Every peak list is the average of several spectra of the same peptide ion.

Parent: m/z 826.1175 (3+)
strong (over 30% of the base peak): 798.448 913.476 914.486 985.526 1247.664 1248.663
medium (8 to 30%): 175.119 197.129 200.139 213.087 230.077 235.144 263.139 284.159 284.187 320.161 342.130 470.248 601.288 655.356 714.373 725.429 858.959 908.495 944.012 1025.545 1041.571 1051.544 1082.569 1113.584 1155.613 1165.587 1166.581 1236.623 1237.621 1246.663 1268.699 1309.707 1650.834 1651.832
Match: LAKNYAVGMLFLNKDPELAAAAR
Match confidence: 0.99
Calculated mass: 2475.3308 Da
Intensity explained: 36%
Source protein: Glutamate synthase [NADPH] large chain (gltB, P09831)
Order not fixed by the main ion series: L1-K3, G8-F11, P16-A22
Fragment assignments:
mz,ion
175.12,y1
342.13,internal DPE
798.45,y8
858.96,y16^2+
908.50,y17^2+
913.48,y9
944.01,y18^2+
1025.55,y19^2+
1041.57,y10
1082.57,y20^2+
1155.61,y11
1268.70,y12

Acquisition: The sample analysed here came from Escherichia coli. MS/MS fragmentation: HCD.